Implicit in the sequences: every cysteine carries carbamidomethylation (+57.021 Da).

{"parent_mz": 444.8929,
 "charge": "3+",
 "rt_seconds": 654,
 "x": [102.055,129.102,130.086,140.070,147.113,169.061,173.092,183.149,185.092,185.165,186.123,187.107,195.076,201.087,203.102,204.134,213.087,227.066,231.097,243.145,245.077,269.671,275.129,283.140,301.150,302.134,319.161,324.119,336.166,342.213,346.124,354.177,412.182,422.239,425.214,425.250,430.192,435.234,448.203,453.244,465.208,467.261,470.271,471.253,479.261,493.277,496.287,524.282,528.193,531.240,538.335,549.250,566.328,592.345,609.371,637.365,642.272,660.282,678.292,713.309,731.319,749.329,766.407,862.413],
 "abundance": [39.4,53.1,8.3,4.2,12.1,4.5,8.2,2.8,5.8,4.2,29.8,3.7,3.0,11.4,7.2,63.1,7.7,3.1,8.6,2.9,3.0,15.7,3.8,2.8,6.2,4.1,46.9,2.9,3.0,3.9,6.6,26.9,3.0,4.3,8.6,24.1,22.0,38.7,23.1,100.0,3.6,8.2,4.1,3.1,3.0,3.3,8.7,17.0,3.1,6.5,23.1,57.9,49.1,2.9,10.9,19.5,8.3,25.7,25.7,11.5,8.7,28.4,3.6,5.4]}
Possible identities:
#1 EGGKVIAETEN[Deamidated]GK (0.99)
Mods: deamidation on N11
Monoisotopic mass: 1331.6569 Da
Precursor error: -0.0 ppm
Protein match: Myosin-6 (MYH6, P13533)
Protein's organism: Homo sapiens
Residues whose order the peaks leave open: E1-V5
Fragment ions:
  102.055 a(1)
  129.102 y(1)-18
  130.086 y(1)-17
  147.113 y(1)
  169.061 b(2)-18
  173.092 int AE-28
  186.123 y(2)-18
  187.107 y(2)-17
  201.087 int AE
  203.102 int ET-28
  204.134 y(2)
  213.087 int ET-18
  227.066 int EN[Deamidated]-18
  231.097 int ET
  243.145 int GGK
  245.077 int EN[Deamidated]
  275.129 y(5)(2+)
  301.150 y(3)-18
  302.134 y(3)-17
  319.161 y(3)
  342.213 int GGKV
  346.124 int TEN[Deamidated]
  354.177 b(4)-18
  430.192 y(4)-18
  448.203 y(4)
  453.244 b(5)-18
  471.253 b(5)
  531.240 y(5)-18
  549.250 y(5)
  566.328 b(6)-18
  637.365 b(7)-18
  660.282 y(6)-18
  678.292 y(6)
  731.319 y(7)-18
  749.329 y(7)
  766.407 b(8)-18
  862.413 y(8)

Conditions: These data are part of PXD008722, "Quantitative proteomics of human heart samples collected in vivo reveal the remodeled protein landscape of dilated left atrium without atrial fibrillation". The sample was taken from Homo sapiens. Sample conditions: material: right atrium biopsy; clinical group: mitral valve regurgitation; fraction: 4. Enzyme: trypsin. Spectra from Q Exactive, fragmentation method HCD.